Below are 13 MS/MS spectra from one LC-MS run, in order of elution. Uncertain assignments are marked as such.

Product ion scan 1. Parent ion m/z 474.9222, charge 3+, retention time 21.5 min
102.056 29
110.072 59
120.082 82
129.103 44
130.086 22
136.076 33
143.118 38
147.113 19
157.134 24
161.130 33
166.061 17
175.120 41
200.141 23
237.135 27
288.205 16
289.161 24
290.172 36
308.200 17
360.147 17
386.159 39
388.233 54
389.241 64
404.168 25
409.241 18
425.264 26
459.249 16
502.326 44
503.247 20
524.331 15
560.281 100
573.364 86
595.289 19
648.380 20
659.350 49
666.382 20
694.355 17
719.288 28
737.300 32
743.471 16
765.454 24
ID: EHHFEGIALVE[+14.0157]K
Conf.: high, 90%
Cleavages seen: 8 of 11
Fragment assignments:
102.056 29 a1
110.072 59 imm(H)
120.082 82 imm(F)
129.103 44 y1-H2O
130.086 22 y1-NH3
136.076 33 unassigned
143.118 38 unassigned
147.113 19 y1
157.134 24 unassigned
161.130 33 unassigned
166.061 17 unassigned
175.120 41 unassigned
200.141 23 unassigned
237.135 27 unassigned
288.205 16 unassigned
289.161 24 unassigned
290.172 36 y2
308.200 17 unassigned
360.147 17 b6-H2O++
386.159 39 b3-H2O
388.233 54 unassigned
389.241 64 y3
404.168 25 b3
409.241 18 unassigned
425.264 26 unassigned
459.249 16 unassigned
502.326 44 y4
503.247 20 unassigned
524.331 15 unassigned
560.281 100 unassigned
573.364 86 y5
595.289 19 unassigned
648.380 20 unassigned
659.350 49 unassigned
666.382 20 unassigned
694.355 17 unassigned
719.288 28 b6-H2O
737.300 32 b6
743.471 16 y7
765.454 24 unassigned

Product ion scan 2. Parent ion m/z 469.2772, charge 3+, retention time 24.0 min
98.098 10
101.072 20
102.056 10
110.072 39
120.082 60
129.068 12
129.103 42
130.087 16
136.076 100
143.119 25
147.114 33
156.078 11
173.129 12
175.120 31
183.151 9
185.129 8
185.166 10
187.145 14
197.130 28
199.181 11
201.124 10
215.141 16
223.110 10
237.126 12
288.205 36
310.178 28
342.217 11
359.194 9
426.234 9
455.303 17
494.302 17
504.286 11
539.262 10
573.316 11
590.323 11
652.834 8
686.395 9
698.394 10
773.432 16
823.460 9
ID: K[+14.0157]QALQDTLALYK
Conf.: high, 90%
Cleavages seen: 7 of 11
Fragment assignments:
98.098 10 unassigned
101.072 20 imm(Q)
102.056 10 unassigned
110.072 39 unassigned
120.082 60 unassigned
129.068 12 unassigned
129.103 42 y1-H2O
130.087 16 y1-NH3
136.076 100 imm(Y)
143.119 25 unassigned
147.114 33 y1
156.078 11 unassigned
173.129 12 unassigned
175.120 31 unassigned
183.151 9 unassigned
185.129 8 unassigned
185.166 10 unassigned
187.145 14 unassigned
197.130 28 unassigned
199.181 11 unassigned
201.124 10 unassigned
215.141 16 unassigned
223.110 10 unassigned
237.126 12 unassigned
288.205 36 unassigned
310.178 28 y2
342.217 11 b3
359.194 9 unassigned
426.234 9 unassigned
455.303 17 b4
494.302 17 y4
504.286 11 unassigned
539.262 10 unassigned
573.316 11 unassigned
590.323 11 unassigned
652.834 8 unassigned
686.395 9 unassigned
698.394 10 b6
773.432 16 unassigned
823.460 9 y7

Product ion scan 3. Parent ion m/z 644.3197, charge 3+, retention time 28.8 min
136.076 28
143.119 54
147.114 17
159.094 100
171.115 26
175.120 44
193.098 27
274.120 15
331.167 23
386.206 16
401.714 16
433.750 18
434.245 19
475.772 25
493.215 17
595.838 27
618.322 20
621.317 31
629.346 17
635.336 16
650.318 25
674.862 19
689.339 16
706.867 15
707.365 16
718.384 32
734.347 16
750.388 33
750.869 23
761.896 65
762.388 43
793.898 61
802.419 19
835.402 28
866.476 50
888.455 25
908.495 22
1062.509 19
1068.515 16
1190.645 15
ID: ASWSSLSM[+15.9949]DEK[+14.0157]VELYR
Conf.: very low, 20%
Competing matches: ASWSSLSM[+15.9949]DE[+14.0157]KVELYR, very low, 10%; ASWSSLSM[+15.9949]DEKVE[+14.0157]LYR, very low, 5%
Fragment assignments for the leading candidate:
136.076 28 imm(Y)
143.119 54 unassigned
147.114 17 unassigned
159.094 100 imm(W)
171.115 26 unassigned
175.120 44 y1
193.098 27 unassigned
274.120 15 unassigned
331.167 23 unassigned
386.206 16 unassigned
401.714 16 unassigned
433.750 18 unassigned
434.245 19 y3-NH3
475.772 25 y7++
493.215 17 unassigned
595.838 27 unassigned
618.322 20 y10-CH4SO++
621.317 31 unassigned
629.346 17 unassigned
635.336 16 unassigned
650.318 25 y10++
674.862 19 y11-CH4SO++
689.339 16 unassigned
706.867 15 y11++
707.365 16 y11++ M+1
718.384 32 y12-CH4SO++
734.347 16 unassigned
750.388 33 y12++
750.869 23 unassigned
761.896 65 y13-CH4SO++
762.388 43 unassigned
793.898 61 y13++
802.419 19 unassigned
835.402 28 unassigned
866.476 50 unassigned
888.455 25 unassigned
908.495 22 unassigned
1062.509 19 unassigned
1068.515 16 unassigned
1190.645 15 unassigned

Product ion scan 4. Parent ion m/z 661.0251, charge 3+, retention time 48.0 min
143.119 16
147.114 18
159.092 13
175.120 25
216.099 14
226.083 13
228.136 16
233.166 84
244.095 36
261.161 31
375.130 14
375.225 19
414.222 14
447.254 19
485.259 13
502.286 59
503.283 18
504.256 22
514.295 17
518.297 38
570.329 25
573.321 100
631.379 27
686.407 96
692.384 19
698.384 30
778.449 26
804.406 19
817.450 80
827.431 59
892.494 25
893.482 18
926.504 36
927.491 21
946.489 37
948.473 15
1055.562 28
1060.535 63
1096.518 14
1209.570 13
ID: no confident match

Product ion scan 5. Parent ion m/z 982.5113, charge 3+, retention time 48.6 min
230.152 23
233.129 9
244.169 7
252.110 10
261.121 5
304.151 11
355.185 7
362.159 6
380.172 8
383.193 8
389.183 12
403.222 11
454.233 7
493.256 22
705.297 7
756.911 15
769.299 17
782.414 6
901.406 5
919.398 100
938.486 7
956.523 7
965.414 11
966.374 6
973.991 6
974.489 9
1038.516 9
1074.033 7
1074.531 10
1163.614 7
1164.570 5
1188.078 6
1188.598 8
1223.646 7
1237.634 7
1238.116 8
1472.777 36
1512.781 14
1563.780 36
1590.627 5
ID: EGSVVVDLAAEAGGNFETTK[+14.0157]PGELYIHK
Conf.: very low, 25%
Competing matches: EGSVVVDLAAEAGGNFE[+14.0157]TTKPGELYIHK, very low, 10%
Fragment assignments for the leading candidate:
230.152 23 unassigned
233.129 9 unassigned
244.169 7 unassigned
252.110 10 unassigned
261.121 5 unassigned
304.151 11 unassigned
355.185 7 unassigned
362.159 6 unassigned
380.172 8 unassigned
383.193 8 unassigned
389.183 12 unassigned
403.222 11 unassigned
454.233 7 b5-H2O
493.256 22 unassigned
705.297 7 unassigned
756.911 15 unassigned
769.299 17 unassigned
782.414 6 unassigned
901.406 5 unassigned
919.398 100 unassigned
938.486 7 y17++
956.523 7 y8
965.414 11 unassigned
966.374 6 unassigned
973.991 6 unassigned
974.489 9 unassigned
1038.516 9 y19++
1074.033 7 y20++
1074.531 10 y20++ M+1
1163.614 7 unassigned
1164.570 5 unassigned
1188.078 6 y22++
1188.598 8 unassigned
1223.646 7 unassigned
1237.634 7 y23++
1238.116 8 unassigned
1472.777 36 unassigned
1512.781 14 unassigned
1563.780 36 unassigned
1590.627 5 unassigned

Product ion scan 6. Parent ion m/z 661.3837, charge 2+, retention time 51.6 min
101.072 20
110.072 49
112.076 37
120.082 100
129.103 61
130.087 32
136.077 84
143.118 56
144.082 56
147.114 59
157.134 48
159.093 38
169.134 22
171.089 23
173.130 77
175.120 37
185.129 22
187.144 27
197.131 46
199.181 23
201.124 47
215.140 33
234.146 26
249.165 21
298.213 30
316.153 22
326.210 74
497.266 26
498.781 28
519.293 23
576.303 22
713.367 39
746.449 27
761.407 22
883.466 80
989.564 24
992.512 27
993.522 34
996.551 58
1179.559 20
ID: [+27.9949]-LAILGIHNEVSK
Conf.: low, 60%
Fragment assignments:
101.072 20 unassigned
110.072 49 imm(H)
112.076 37 unassigned
120.082 100 unassigned
129.103 61 y1-H2O
130.087 32 y1-NH3
136.077 84 unassigned
143.118 56 unassigned
144.082 56 unassigned
147.114 59 y1
157.134 48 unassigned
159.093 38 unassigned
169.134 22 unassigned
171.089 23 unassigned
173.130 77 unassigned
175.120 37 unassigned
185.129 22 a2
187.144 27 unassigned
197.131 46 unassigned
199.181 23 unassigned
201.124 47 unassigned
215.140 33 unassigned
234.146 26 y2
249.165 21 unassigned
298.213 30 a3
316.153 22 internal EVS
326.210 74 b3
497.266 26 unassigned
498.781 28 y9++
519.293 23 unassigned
576.303 22 y5
713.367 39 y6
746.449 27 b7
761.407 22 unassigned
883.466 80 y8
989.564 24 unassigned
992.512 27 unassigned
993.522 34 unassigned
996.551 58 y9
1179.559 20 unassigned

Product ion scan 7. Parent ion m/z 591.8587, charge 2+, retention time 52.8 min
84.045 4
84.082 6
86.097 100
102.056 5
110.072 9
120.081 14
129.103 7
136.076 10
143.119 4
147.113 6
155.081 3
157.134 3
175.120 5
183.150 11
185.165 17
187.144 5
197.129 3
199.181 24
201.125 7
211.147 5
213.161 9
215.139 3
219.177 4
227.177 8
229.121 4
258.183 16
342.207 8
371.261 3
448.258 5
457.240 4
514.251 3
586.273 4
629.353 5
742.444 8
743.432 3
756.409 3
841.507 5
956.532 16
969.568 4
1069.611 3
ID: unassigned

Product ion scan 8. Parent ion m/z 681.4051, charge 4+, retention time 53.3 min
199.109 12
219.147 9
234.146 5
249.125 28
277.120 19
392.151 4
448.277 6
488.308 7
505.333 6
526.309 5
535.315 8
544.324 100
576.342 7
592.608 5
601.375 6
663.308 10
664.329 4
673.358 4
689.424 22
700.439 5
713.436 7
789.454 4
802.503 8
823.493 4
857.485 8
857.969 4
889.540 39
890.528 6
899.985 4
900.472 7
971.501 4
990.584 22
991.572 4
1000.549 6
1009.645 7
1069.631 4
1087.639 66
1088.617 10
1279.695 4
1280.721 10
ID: NELHNLLDKPQLQGIPVLVLGNK[+14.0157]R
Conf.: very low, 35%
Fragment assignments:
199.109 12 unassigned
219.147 9 unassigned
234.146 5 unassigned
249.125 28 unassigned
277.120 19 unassigned
392.151 4 unassigned
448.277 6 unassigned
488.308 7 unassigned
505.333 6 y9++
526.309 5 unassigned
535.315 8 unassigned
544.324 100 unassigned
576.342 7 unassigned
592.608 5 unassigned
601.375 6 y5
663.308 10 unassigned
664.329 4 unassigned
673.358 4 unassigned
689.424 22 unassigned
700.439 5 y6
713.436 7 unassigned
789.454 4 y21+++
802.503 8 unassigned
823.493 4 y15++
857.485 8 b15++
857.969 4 unassigned
889.540 39 unassigned
890.528 6 unassigned
899.985 4 unassigned
900.472 7 unassigned
971.501 4 unassigned
990.584 22 unassigned
991.572 4 unassigned
1000.549 6 unassigned
1009.645 7 y9
1069.631 4 unassigned
1087.639 66 unassigned
1088.617 10 unassigned
1279.695 4 unassigned
1280.721 10 unassigned

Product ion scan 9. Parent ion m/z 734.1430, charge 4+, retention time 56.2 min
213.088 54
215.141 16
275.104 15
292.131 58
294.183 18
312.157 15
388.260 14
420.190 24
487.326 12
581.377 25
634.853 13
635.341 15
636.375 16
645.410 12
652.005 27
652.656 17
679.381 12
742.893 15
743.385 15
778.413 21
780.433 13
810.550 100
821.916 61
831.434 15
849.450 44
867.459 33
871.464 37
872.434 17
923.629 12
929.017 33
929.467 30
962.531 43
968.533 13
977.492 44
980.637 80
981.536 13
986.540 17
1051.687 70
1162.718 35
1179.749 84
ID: TIVLHDTSLPDVSATDFEK[+14.0157]VDLTQFK
Conf.: very low, 25%
Competing matches: TIVLHDTSLPDVSATDFE[+14.0157]KVDLTQFK, very low, 10%; TIVLHDTSLPDVSATDFEKVD[+14.0157]LTQFK, very low, 5%
Fragment assignments for the leading candidate:
213.088 54 unassigned
215.141 16 b2
275.104 15 unassigned
292.131 58 unassigned
294.183 18 y2
312.157 15 internal PDV
388.260 14 unassigned
420.190 24 unassigned
487.326 12 unassigned
581.377 25 unassigned
634.853 13 y10++
635.341 15 unassigned
636.375 16 y5
645.410 12 unassigned
652.005 27 y17+++
652.656 17 unassigned
679.381 12 b6
742.893 15 y12++
743.385 15 unassigned
778.413 21 y13++
780.433 13 b7
810.550 100 unassigned
821.916 61 y14++
831.434 15 unassigned
849.450 44 b8-H2O
867.459 33 b8
871.464 37 y15++
872.434 17 unassigned
923.629 12 unassigned
929.017 33 unassigned
929.467 30 unassigned
962.531 43 b9-H2O
968.533 13 unassigned
977.492 44 y17++
980.637 80 unassigned
981.536 13 unassigned
986.540 17 unassigned
1051.687 70 unassigned
1162.718 35 unassigned
1179.749 84 unassigned

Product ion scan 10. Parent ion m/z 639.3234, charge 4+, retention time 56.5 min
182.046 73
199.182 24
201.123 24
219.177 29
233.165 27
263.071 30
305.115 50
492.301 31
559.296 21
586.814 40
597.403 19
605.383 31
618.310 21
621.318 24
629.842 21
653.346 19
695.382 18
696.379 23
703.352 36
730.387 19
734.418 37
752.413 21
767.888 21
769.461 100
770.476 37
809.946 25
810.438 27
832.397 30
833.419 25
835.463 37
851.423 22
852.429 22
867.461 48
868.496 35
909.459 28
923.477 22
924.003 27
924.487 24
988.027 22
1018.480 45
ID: unidentified

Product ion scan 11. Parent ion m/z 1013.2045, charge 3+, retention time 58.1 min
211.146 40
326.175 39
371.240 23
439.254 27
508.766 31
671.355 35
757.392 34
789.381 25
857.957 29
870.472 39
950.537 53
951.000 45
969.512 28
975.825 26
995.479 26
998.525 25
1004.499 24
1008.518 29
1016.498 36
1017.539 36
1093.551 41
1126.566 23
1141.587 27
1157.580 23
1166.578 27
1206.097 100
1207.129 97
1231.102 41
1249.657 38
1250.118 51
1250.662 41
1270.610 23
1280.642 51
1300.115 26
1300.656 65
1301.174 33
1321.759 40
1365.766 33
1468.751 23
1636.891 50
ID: none found

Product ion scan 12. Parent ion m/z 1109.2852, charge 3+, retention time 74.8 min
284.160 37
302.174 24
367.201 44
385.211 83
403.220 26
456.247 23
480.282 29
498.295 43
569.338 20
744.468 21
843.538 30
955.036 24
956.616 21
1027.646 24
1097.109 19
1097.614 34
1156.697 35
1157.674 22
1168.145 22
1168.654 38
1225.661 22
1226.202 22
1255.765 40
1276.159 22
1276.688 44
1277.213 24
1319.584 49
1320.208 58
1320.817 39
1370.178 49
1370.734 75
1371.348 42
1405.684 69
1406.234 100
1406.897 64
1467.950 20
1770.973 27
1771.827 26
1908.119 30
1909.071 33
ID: TLSTIATSTDAASVVHSTDLVVEAIVENLK[+14.0157]VK
Conf.: very low, 25%
Competing matches: TLSTIATSTDAASVVHSTDLVVEAIVE[+14.0157]NLKVK, very low, 10%
Fragment assignments for the leading candidate:
284.160 37 b3-H2O
302.174 24 b3
367.201 44 unassigned
385.211 83 b4-H2O
403.220 26 b4
456.247 23 internal IVEN
480.282 29 unassigned
498.295 43 b5-H2O
569.338 20 b6-H2O
744.468 21 y6
843.538 30 y7
955.036 24 unassigned
956.616 21 y8
1027.646 24 y9
1097.109 19 y20++
1097.614 34 y20++ M+1
1156.697 35 y10
1157.674 22 unassigned
1168.145 22 y22++
1168.654 38 y22++ M+1
1225.661 22 y23++
1226.202 22 unassigned
1255.765 40 y11
1276.159 22 unassigned
1276.688 44 unassigned
1277.213 24 unassigned
1319.584 49 unassigned
1320.208 58 unassigned
1320.817 39 unassigned
1370.178 49 unassigned
1370.734 75 unassigned
1371.348 42 unassigned
1405.684 69 unassigned
1406.234 100 unassigned
1406.897 64 unassigned
1467.950 20 unassigned
1770.973 27 unassigned
1771.827 26 unassigned
1908.119 30 unassigned
1909.071 33 unassigned

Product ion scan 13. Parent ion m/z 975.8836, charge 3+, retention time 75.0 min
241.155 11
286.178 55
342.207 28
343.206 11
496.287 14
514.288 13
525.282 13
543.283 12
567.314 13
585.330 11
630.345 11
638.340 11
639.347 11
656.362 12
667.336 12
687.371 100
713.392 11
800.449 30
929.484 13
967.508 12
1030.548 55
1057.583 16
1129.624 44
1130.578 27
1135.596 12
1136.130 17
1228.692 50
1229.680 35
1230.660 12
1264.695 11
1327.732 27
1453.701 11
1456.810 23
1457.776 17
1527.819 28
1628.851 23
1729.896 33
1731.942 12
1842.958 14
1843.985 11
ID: TALLDAAGVASLLTTAEVVVTEIPKE[+57.0215]EK
Conf.: very low, 30%
Competing matches: TALLDAAGVASLLTTAEVVVTEIPKEE[+57.0215]K, very low, 30%; TALLDAAGVASLLTTAEVVVTEIPK[+57.0215]EEK, very low, 10%
Fragment assignments for the leading candidate:
241.155 11 unassigned
286.178 55 b3
342.207 28 unassigned
343.206 11 unassigned
496.287 14 unassigned
514.288 13 b5
525.282 13 unassigned
543.283 12 unassigned
567.314 13 b6-H2O
585.330 11 b6
630.345 11 unassigned
638.340 11 b7-H2O
639.347 11 unassigned
656.362 12 b7
667.336 12 unassigned
687.371 100 y5
713.392 11 b8
800.449 30 y6
929.484 13 y7
967.508 12 unassigned
1030.548 55 y8
1057.583 16 y19++
1129.624 44 y9
1130.578 27 unassigned
1135.596 12 unassigned
1136.130 17 unassigned
1228.692 50 y10
1229.680 35 unassigned
1230.660 12 unassigned
1264.695 11 unassigned
1327.732 27 y11
1453.701 11 unassigned
1456.810 23 y12
1457.776 17 unassigned
1527.819 28 y13
1628.851 23 y14
1729.896 33 y15
1731.942 12 unassigned
1842.958 14 unassigned
1843.985 11 unassigned

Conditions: The sample under study is from Homo sapiens. Pediatric focal segmental glomerulosclerosis patients were compared by steroid response to find proteins and pathways linked to steroid resistance. Formalin-fixed paraffin-embedded renal biopsies from steroid-sensitive and steroid-resistant patients were profiled by label-free LC-MS/MS proteomics. Protein cleavage by trypsin. Run on Q Exactive HF, fragmented with HCD.